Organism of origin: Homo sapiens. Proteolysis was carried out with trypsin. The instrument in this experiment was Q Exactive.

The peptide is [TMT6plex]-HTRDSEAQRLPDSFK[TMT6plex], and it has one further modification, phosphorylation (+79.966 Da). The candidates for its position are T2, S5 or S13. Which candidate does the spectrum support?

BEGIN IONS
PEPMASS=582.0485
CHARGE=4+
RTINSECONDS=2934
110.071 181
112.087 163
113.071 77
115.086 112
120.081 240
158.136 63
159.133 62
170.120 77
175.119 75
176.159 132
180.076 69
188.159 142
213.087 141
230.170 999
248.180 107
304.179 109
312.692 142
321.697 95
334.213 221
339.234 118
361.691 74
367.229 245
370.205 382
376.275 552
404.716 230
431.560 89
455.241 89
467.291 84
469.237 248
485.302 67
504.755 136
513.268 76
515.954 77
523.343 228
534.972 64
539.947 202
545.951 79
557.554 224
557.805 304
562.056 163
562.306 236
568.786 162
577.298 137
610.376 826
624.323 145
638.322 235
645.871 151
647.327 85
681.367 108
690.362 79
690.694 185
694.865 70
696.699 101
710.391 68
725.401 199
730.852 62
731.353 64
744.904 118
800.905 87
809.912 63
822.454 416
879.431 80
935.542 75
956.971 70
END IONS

S5 fits b3²⁺ at 312.692 and b4²⁺ at 370.205; the alternative, T2, fails to. The evidence from y3 at 610.376, y4 at 725.401 and y5 at 822.454 fits S5 and not S13. site: S5 | peptide: [TMT6plex]-HTRDS[Phospho]EAQRLPDSFK[TMT6plex].

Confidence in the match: secure, 99%
Fragment annotation: 110.071 -> imm(H), 112.087 -> imm(R-NH3), 120.081 -> imm(F), 213.087 -> int PD, 230.170 -> cleaved tag, 304.179 -> b3-NH3²⁺, 312.692 -> b3²⁺, 339.234 -> a1, 361.691 -> b4-NH3²⁺, 367.229 -> b1, 370.205 -> b4²⁺, 376.275 -> y1, 404.716 -> b5-H3PO4²⁺, 469.237 -> b6-H3PO4²⁺, 504.755 -> b7-H3PO4²⁺, 523.343 -> y2, 557.554 -> prec-H3PO4⁴⁺, 557.805 -> prec-H3PO4⁴⁺ isotope, 568.786 -> b8-H3PO4²⁺, 610.376 -> y3, 645.871 -> y9²⁺, 710.391 -> y10²⁺, 725.401 -> y4, 744.904 -> y11-H3PO4²⁺, 822.454 -> y5, 935.542 -> y6